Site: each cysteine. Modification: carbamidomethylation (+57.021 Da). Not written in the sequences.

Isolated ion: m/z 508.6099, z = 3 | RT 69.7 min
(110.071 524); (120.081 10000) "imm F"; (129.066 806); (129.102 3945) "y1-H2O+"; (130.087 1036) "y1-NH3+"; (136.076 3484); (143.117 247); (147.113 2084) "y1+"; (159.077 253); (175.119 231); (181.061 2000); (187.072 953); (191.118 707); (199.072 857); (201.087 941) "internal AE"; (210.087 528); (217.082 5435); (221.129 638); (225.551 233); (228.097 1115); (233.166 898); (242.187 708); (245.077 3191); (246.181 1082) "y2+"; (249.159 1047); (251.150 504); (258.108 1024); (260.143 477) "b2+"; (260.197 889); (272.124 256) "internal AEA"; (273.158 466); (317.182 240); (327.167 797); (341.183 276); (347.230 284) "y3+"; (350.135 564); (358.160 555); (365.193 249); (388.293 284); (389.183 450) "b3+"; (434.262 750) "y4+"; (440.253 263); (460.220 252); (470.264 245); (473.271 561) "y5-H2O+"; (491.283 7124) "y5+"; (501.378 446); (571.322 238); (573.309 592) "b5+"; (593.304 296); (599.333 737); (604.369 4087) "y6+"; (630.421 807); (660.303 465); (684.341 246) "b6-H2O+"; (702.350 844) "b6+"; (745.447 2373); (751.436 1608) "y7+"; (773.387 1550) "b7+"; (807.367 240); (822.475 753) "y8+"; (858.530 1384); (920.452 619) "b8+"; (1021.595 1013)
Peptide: MKEIAEAFLGSTVK [secure]
Mods: none | Calculated mass: 1522.8065 Da | Backbone bonds with an ion: 11 of 13 | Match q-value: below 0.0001 | Precursor neutral mass: 1522.808 Da | Residues whose order the peaks leave open: M1-K2, I4-A5
Likely interfering peptide: DEAGEYLDELKLK (3+), giving b2+ 245.077; y2+ 260.197; y3+ 388.293; y4+ 501.378; y5+ 630.421; y6+ 745.447; y7+ 858.530; y8+ 1021.595

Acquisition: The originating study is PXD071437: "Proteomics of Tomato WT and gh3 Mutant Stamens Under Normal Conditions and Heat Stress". The specimen is from Solanum lycopersicum. The sample: strain: Micro-Tom; material: stamens from 10 mm floral buds. Cleavage enzyme: trypsin. MS used: Q Exactive.